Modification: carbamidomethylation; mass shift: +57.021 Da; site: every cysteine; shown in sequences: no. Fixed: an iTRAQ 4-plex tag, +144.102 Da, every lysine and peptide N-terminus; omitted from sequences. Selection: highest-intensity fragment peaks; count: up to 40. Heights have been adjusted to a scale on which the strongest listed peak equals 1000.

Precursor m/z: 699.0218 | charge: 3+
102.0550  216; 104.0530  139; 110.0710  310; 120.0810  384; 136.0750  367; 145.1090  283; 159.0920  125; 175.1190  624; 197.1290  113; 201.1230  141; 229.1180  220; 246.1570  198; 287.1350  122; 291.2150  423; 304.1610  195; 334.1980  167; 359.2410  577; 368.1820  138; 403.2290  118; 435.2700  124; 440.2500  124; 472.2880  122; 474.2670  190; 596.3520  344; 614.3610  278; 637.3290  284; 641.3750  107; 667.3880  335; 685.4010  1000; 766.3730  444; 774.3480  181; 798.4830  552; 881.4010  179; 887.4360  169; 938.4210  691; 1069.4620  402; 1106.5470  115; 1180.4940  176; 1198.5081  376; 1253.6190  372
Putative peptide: TIPGTALVEMGDEYAVER
Assignment confidence: near certain, 99%
PTMs: only the fixed ones
Monoisotopic mass: 2094.0425 Da
Mass error: +0.5 ppm
Share of listed intensity explained: 75%
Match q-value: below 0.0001
Organism: Mus musculus
Measured neutral mass: 2094.044 Da
Order not shown by the fragments: P3-T5
Peak assignments:
m/z 685.4010: b6
m/z 938.4210: y8
m/z 175.1190: y1
m/z 359.2410: b2
m/z 798.4830: b7
m/z 766.3730: y6
m/z 1069.4620: y9
m/z 1198.5081: y10
m/z 136.0750: imm Y
m/z 596.3520: b5-H2O
m/z 667.3880: b6-H2O
m/z 637.3290: y5
m/z 145.1090: intact tag
m/z 614.3610: b5
m/z 229.1180: int VE
m/z 102.0550: imm E
m/z 246.1570: b1
m/z 304.1610: y2
m/z 474.2670: y4
m/z 881.4010: y7
m/z 1180.4940: y10-H2O
m/z 201.1230: int VE-CO
m/z 104.0530: imm M
m/z 440.2500: int PGTAL
m/z 287.1350: y2-NH3
m/z 403.2290: y3

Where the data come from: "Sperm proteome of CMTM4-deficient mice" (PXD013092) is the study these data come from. The biological source of the sample is Mus musculus. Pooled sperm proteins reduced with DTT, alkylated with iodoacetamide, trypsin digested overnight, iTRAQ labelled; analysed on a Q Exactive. The sample: material: sperm; itraq mix: Cmtm4 knockout and wild type. Cleavage enzyme: trypsin. Spectra were acquired on Q Exactive.